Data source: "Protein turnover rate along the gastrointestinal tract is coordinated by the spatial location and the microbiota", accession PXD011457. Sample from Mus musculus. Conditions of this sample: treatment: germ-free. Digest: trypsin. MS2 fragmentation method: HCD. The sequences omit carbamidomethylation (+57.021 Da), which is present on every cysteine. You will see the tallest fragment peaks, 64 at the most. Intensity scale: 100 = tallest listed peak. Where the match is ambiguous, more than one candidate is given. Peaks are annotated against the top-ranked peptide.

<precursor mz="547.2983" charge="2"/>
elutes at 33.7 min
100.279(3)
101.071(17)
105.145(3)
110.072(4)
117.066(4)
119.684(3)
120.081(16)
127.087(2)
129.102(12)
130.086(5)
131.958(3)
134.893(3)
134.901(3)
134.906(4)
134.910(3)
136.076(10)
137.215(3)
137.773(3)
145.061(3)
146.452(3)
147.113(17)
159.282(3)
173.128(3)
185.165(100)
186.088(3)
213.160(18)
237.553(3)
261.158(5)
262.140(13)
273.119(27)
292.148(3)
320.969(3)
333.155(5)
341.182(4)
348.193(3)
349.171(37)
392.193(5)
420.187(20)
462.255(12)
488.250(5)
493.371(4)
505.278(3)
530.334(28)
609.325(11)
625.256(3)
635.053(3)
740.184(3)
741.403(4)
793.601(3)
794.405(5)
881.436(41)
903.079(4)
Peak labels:
ion	m/z
y1 +K	147.113
y2 +D	262.140
y3 +S	349.171
y4 +L	462.255
y5 +F	609.325
y7 +GQ	794.405
y8 +S	881.436
b2 +VI	213.160
y1-H2O	129.102
y1-NH3	130.086
a2	185.165
int. SG-CO	117.066
int. SG	145.061
int. GQ	186.088
int. FL	261.158
int. SGQ	273.119
int. GQF	333.155
int. FLS	348.193
int. SGQF	420.187
imm. Q	101.071
imm. F	120.081
Rank 1: VISGQFLSDK (prob. 0.99)
PTMs: none | Chemical formula: C49H80N12O16 | Theoretical neutral mass: 1092.5815 Da | Intensity explained: 74% | Bond coverage: 7 of 9 | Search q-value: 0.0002 | Observed mass: 1092.582 Da | Residues the ladder does not order: V1-I2, G4-Q5